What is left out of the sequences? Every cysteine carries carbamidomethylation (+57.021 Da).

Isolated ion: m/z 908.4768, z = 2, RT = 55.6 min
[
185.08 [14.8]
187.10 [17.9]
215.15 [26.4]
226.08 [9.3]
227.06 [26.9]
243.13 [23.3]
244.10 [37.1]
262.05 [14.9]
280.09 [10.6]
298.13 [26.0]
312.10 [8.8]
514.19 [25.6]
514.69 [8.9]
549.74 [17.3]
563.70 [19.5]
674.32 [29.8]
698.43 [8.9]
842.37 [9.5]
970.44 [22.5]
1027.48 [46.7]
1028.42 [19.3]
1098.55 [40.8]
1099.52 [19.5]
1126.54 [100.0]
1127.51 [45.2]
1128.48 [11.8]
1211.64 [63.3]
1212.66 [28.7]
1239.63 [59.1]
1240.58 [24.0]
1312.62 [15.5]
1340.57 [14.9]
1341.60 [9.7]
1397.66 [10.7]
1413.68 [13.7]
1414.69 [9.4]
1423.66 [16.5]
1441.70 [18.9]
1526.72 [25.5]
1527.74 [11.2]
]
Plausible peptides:
  DTLTSRPAQGVITTLEN 99%
Formula: C76H130N22O29; Cleavages seen: 9 of 16; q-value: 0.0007; Precursor neutral mass: 1814.939 Da
Ions assigned:
262.05 y2
674.32 b6
842.37 b8
970.44 b9
1027.48 b10
514.19 b10++
1126.54 b11
1239.63 b12
1340.57 b13
1441.70 b14
244.10 y2-H2O
312.10 b3-H2O
1423.66 b14-H2O
1098.55 a11
1211.64 a12
1028.42 b10 M+1
1127.51 b11 M+1
1240.58 b12 M+1
1341.60 b13 M+1

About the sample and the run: Protease for the digest: trypsin. Fragmentation type: HCD. Low-resolution MS/MS; allow 0.5 m/z on fragment masses.